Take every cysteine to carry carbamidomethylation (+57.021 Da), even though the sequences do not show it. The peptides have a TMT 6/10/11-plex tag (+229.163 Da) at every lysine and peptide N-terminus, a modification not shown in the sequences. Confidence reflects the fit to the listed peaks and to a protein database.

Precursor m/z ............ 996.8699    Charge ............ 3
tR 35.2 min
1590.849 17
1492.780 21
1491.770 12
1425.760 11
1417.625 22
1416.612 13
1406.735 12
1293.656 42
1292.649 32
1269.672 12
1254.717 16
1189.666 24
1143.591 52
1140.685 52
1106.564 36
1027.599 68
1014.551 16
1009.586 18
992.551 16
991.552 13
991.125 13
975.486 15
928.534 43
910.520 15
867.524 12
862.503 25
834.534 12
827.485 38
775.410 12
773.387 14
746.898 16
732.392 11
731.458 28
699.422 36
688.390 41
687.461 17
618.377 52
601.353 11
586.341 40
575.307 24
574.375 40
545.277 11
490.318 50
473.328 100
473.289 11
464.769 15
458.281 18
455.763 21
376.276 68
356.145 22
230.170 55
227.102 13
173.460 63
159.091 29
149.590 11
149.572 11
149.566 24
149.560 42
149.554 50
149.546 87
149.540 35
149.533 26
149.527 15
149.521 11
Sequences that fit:
- EVQLQTVINNQSLWDEMLQNK (firm)
Modified residues: only the fixed ones; Precursor error: +2.9 ppm; Matched intensity: 47%; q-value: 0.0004; Protein: Thioredoxin domain-containing protein 3 (NME8, Q8N427); Protein positions: 7-27; Species: Homo sapiens; Neutral mass: 2987.588 Da
Fragment matches:
1590.849 17 unknown
1492.780 21 y10
1491.770 12 unknown
1425.760 11 unknown
1417.625 22 unknown
1416.612 13 unknown
1406.735 12 unknown
1293.656 42 y8+i
1292.649 32 y8
1269.672 12 unknown
1254.717 16 b9
1189.666 24 unknown
1143.591 52 unknown
1140.685 52 b8
1106.564 36 y7
1027.599 68 b7
1014.551 16 unknown
1009.586 18 b7-H2O
992.551 16 unknown
991.552 13 y6
991.125 13 unknown
975.486 15 unknown
928.534 43 b6
910.520 15 b6-H2O
867.524 12 unknown
862.503 25 y5
834.534 12 unknown
827.485 38 b5
775.410 12 unknown
773.387 14 unknown
746.898 16 y10²⁺
732.392 11 unknown
731.458 28 y4
699.422 36 b4
688.390 41 unknown
687.461 17 unknown
618.377 52 y3
601.353 11 y3-NH3
586.341 40 b3
575.307 24 unknown
574.375 40 unknown
545.277 11 y7-NH3²⁺
490.318 50 y2
473.328 100 unknown
473.289 11 y2-NH3
464.769 15 unknown
458.281 18 b2
455.763 21 unknown
376.276 68 y1
356.145 22 unknown
230.170 55 cleaved tag
227.102 13 unknown
173.460 63 unknown
159.091 29 Imm-W
149.590 11 unknown
149.572 11 unknown
149.566 24 unknown
149.560 42 unknown
149.554 50 unknown
149.546 87 unknown
149.540 35 unknown
149.533 26 unknown
149.527 15 unknown
149.521 11 unknown

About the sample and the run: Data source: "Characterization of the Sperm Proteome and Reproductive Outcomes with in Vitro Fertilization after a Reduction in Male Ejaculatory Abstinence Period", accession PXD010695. organism=Homo sapiens. Recorded for this sample: material: sperm from semen; clinical group: normal. The enzyme used for digestion was trypsin. MS/MS on Orbitrap Fusion, fragmentation by HCD.